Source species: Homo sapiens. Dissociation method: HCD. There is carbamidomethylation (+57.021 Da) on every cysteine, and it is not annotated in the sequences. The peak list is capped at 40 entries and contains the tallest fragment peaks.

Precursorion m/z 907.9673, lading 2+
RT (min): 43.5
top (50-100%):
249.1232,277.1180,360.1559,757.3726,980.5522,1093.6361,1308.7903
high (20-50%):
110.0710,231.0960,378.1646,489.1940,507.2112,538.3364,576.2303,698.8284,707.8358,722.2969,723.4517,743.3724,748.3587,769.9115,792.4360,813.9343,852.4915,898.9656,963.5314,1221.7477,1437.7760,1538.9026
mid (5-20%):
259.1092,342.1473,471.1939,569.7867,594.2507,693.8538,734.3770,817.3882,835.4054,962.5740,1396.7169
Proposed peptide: EFTESQLQEGKHVIGL
Confidence in the match: 99%
Runners-up: none
Calculated mass: 1813.9210 Da
Precursor mass error: -0.5 ppm
Backbone bonds with an ion: 11 of 15
Protein: Transgelin (TAGLN, Q01995)
Residues whose order the peaks leave open: E1-F2, G10-K11, I14-L16
Labelled peaks:
m/z 249.12: a2
m/z 277.12: b2
m/z 360.16: b3-H2O
m/z 1093.64: y10
m/z 757.37: b13(2+)
m/z 980.55: y9
m/z 378.16: b3
m/z 707.84: b12(2+)
m/z 698.83: b12-H2O(2+)
m/z 852.49: y8
m/z 489.19: b4-H2O
m/z 723.45: y7
m/z 1437.78: y13
m/z 769.91: y14(2+)
m/z 898.97: precursor-H2O(2+)
m/z 538.34: y5
m/z 576.23: b5-H2O
m/z 231.10: internal TE
m/z 722.30: b6
m/z 507.21: b4
m/z 963.53: y9-NH3
m/z 748.36: b13-H2O(2+)
m/z 110.07: Imm-H
m/z 817.39: b7-H2O
m/z 594.25: b5
m/z 259.11: b2-H2O